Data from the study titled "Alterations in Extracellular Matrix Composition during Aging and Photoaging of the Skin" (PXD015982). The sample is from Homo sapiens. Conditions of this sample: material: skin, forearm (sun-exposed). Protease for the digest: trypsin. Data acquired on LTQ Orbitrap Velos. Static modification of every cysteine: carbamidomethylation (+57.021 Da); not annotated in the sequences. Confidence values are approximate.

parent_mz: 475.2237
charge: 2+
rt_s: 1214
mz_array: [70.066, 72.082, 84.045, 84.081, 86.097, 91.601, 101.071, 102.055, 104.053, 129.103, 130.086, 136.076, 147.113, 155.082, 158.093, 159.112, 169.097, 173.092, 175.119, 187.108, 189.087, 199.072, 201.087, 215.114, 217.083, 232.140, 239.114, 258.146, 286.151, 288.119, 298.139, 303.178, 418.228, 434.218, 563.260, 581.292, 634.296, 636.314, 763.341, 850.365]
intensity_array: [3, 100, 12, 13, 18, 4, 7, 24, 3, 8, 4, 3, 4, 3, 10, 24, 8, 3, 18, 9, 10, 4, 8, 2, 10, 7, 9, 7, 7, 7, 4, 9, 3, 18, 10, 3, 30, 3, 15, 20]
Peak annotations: 175.119 = y1; 232.140 = y2; 303.178 = y3; 434.218 = y4; 563.260 = y5; 634.296 = y6; 763.341 = y7; 850.365 = y8; 187.108 = b2; 158.093 = y1-NH3; 215.114 = y2-NH3; 286.151 = y3-NH3; 169.097 = b2-H2O; 298.139 = b3-H2O; 159.112 = a2; 173.092 = int. EA-CO; 189.087 = int. SE-CO; 199.072 = int. SE-H2O; 201.087 = int. EA; 217.083 = int. SE; 288.119 = int. SEA; 72.082 = V immonium; 84.045 = E-H2O immonium; 102.055 = E immonium; 104.053 = M immonium
Peptide: VSEAEMAGR [99%]
Chemical formula: C37H64N12O15S | Intensity explained: 81% | Bond coverage: 8 of 8 | Observed mass: 948.433 Da | Order not shown by the fragments: none